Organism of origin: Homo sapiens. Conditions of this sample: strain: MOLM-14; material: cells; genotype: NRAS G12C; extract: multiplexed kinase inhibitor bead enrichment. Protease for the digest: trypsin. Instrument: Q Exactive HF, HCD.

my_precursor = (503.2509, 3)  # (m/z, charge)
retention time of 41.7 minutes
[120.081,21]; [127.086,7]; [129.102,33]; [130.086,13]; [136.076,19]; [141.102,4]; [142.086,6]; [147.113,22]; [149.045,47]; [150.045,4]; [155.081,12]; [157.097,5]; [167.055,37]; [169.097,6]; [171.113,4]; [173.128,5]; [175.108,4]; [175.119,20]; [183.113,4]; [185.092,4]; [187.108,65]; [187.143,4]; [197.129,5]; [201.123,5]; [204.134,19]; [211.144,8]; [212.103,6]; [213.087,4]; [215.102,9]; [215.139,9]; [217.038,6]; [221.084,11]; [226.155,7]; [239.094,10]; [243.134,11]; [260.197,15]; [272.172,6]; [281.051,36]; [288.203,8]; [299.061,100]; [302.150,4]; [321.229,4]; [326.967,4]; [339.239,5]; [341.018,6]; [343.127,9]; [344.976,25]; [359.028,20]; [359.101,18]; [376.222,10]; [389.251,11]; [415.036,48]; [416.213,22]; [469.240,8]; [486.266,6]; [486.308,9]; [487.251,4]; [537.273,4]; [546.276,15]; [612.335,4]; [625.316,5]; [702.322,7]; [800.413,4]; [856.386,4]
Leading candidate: DVTTPGHSTPVPDGK - 99%
Modifications: none; Molecular formula: C64H102N18O24; Monoisotopic mass: 1506.7314 Da; Bonds covered: 8 of 14; Source protein: Mediator of RNA polymerase II transcription subunit 13-like (MED13L, Q71F56); Location: 755-769; Order not fixed by the main ion series: D1-V2, P5-G6, S8-T9, P10-V11, P12-D13
Assignments:
- y1-H2O, 129.102
- y1-NH3, 130.086
- y1, 147.113
- a2, 187.108
- y2, 204.134
- b2, 215.102
- y4, 416.213
- y9 2+, 469.240
- y11-H2O 2+, 537.273
- y11 2+, 546.276
- y6, 612.335
- y8, 800.413